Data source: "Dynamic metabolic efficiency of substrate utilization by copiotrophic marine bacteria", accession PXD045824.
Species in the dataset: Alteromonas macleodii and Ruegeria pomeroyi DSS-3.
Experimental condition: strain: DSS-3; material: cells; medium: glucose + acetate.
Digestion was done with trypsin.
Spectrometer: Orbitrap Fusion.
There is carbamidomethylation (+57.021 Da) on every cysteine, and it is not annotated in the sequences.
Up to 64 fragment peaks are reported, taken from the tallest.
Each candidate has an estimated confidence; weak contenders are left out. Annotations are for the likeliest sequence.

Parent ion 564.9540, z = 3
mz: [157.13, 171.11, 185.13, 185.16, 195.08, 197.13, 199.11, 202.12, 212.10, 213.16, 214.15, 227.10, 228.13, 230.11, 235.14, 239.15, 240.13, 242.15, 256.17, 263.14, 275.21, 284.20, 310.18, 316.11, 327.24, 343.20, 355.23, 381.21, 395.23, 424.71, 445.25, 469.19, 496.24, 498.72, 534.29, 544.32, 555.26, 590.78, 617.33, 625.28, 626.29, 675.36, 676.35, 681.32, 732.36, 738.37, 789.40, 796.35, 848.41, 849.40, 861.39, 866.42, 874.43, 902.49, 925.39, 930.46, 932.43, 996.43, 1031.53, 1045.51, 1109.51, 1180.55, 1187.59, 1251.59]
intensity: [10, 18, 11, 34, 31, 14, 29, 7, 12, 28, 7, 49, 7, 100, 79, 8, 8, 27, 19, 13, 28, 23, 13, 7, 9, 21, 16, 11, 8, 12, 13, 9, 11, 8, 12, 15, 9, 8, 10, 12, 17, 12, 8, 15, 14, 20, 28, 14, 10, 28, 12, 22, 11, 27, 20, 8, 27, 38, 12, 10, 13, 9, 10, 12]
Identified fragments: y2 +KK (275.21); y5 +GSD (534.29); y6 +M(+15.99) (681.32); y7 +D (796.35); y8 +E (925.39); y9 +A (996.43); y9²⁺ (498.72); y10 +L (1109.51); y10²⁺ (555.26); y11 +A (1180.55); y11²⁺ (590.78); y12 +A (1251.59); y12²⁺ (626.29); b2 +TQ (230.11); b3 +L (343.20); y6-CH4SO (617.33); y7-CH4SO (732.36); y8-CH4SO (861.39); y9-CH4SO (932.43); y10-CH4SO (1045.51); y12-CH4SO (1187.59); b2-H2O (212.10); a2 (202.12); internal VAA (242.15); internal AAL (256.17); internal LVA (284.20); internal AED (316.11); internal LVAA (355.23)
First choice: TQLVAALAEDM(+15.99)GSDKK - 99%
Modified residues: oxidation on M11
Elemental formula: C70H121N19O27S
Error: +0.1 ppm
Matched intensity: 45%
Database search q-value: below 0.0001
Source protein: DNA-binding protein HU (hup, Q5LM20)
Residues: 4-19
Organism: Ruegeria pomeroyi